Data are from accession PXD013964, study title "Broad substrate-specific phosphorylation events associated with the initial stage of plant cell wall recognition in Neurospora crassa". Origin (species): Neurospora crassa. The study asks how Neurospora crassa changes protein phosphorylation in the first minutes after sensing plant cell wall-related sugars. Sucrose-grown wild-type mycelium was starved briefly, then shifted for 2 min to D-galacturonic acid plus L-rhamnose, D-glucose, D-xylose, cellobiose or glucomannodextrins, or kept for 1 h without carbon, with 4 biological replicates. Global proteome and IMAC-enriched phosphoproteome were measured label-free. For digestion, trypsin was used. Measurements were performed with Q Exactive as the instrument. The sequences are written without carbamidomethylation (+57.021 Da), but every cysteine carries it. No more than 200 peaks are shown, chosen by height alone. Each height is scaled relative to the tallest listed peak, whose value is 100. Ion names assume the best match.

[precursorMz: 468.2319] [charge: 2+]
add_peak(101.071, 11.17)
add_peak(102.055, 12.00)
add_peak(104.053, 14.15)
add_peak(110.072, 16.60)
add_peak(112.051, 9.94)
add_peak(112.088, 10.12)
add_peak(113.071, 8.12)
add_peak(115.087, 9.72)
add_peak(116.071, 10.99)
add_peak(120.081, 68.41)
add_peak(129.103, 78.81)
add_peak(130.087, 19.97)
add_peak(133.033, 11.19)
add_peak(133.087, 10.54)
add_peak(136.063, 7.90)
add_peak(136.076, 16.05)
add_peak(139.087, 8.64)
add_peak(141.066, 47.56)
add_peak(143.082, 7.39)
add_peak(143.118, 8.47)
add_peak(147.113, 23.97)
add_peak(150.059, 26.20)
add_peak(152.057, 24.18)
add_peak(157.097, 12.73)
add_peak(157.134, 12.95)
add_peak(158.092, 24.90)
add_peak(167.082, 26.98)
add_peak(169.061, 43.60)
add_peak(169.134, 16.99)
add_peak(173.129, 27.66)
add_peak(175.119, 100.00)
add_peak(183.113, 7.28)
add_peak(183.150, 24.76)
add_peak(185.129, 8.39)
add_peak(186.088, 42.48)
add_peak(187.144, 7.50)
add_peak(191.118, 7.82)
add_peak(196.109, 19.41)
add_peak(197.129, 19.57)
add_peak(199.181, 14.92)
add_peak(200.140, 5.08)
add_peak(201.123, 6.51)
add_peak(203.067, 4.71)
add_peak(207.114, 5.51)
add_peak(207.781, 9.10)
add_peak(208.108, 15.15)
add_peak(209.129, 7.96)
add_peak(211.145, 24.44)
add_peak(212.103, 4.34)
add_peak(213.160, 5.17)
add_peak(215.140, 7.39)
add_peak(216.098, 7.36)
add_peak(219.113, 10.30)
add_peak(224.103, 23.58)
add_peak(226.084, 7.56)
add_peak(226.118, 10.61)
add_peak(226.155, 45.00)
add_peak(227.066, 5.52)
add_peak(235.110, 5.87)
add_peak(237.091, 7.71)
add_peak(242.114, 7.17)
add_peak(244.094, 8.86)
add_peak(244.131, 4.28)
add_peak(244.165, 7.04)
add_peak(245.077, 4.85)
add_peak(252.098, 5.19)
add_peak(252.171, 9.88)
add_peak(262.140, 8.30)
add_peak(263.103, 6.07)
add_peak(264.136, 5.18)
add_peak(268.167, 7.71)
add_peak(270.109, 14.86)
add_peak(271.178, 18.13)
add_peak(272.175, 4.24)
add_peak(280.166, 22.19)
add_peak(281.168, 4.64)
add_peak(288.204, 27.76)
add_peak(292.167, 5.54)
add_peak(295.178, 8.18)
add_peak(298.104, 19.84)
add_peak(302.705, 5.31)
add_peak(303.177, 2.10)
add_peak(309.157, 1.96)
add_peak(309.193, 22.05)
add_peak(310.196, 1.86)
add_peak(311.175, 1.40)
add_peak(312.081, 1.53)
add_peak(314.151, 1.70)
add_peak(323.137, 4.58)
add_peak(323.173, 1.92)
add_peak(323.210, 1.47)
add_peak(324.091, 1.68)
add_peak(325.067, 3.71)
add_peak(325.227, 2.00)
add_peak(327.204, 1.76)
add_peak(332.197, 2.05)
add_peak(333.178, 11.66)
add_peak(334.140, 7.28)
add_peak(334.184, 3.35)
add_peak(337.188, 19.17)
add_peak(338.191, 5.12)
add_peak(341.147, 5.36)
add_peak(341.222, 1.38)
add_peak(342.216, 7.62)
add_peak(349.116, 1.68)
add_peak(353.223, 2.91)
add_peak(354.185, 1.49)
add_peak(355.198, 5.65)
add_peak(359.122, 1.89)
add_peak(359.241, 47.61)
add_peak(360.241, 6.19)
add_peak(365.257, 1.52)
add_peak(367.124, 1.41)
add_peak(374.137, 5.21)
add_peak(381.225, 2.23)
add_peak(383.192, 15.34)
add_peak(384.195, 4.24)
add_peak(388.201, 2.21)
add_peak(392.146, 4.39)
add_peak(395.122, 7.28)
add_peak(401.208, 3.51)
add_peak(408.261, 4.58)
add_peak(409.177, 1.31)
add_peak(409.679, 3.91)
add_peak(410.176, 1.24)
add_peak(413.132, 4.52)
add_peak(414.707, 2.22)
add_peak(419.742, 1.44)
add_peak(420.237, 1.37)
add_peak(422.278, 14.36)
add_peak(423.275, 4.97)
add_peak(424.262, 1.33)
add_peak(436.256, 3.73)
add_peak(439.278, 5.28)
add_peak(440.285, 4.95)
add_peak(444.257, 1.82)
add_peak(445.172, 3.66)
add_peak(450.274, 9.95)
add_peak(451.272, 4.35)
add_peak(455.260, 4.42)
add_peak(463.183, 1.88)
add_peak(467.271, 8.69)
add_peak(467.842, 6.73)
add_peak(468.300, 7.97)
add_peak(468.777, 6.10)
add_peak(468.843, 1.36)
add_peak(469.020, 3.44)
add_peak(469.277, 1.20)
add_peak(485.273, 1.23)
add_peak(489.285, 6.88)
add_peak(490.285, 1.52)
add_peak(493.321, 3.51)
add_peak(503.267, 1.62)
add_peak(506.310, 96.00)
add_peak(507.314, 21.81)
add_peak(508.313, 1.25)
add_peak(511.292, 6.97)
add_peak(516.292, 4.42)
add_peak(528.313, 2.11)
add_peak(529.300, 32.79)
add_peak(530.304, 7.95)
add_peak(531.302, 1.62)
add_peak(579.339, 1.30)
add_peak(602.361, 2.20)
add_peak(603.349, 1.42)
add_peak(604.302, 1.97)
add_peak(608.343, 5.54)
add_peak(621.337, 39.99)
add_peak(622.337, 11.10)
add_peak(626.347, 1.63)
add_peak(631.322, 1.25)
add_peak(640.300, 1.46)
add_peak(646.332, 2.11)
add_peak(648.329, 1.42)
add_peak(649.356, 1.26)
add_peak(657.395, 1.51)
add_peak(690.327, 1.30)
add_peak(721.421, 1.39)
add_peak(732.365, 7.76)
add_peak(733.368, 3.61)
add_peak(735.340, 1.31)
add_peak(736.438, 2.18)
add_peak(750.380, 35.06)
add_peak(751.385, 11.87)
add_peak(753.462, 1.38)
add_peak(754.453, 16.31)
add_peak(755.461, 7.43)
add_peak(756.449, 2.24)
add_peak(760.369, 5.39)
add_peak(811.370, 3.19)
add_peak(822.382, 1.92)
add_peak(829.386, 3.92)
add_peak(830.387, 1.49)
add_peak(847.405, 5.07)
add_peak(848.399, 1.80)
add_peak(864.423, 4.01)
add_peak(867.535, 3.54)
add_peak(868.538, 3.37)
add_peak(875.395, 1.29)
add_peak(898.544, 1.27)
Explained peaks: 175.119: y1+, 506.310: y4+, 120.081: F immonium, 359.241: y3+, 169.061: b2-NH3+, 186.088: b2+, 621.337: y5+, 750.380: y6+, 288.204: y2+, 158.092: a2+, 507.314: y4+ isotope, 298.104: b3-NH3+, 271.178: y2-NH3+, 102.055: E immonium, 751.385: y6+ isotope, 622.337: y5+ isotope, 112.088: R-NH3 immonium, 732.365: y6-H2O+, 342.216: y3-NH3+, 334.140: internal-DFA, 489.285: y4-NH3+, 360.241: y3+ isotope, 374.137: internal-EDF-H2O, 413.132: b4-NH3+, 392.146: internal-EDF, 864.423: y7+, 733.368: y6-H2O+ isotope, 332.197: internal-FAI, 359.122: internal-NED, 463.183: internal-EDFA, 490.285: y4-NH3+ isotope, 311.175: y5++, 508.313: y4+ 2nd isotope
Sequence: ANEDFAIR
Est. probability: 99%
PTMs: none; Error: -1.7 ppm; Bond coverage: 7 of 7; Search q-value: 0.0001; Source protein: F(1)-ATPase inhibitor IF(1), mitochondrial (inh1, V5IRA3); Residues: 48-55; Taxon: Neurospora crassa; Observed mass: 934.449 Da; Order not fixed by the main ion series: none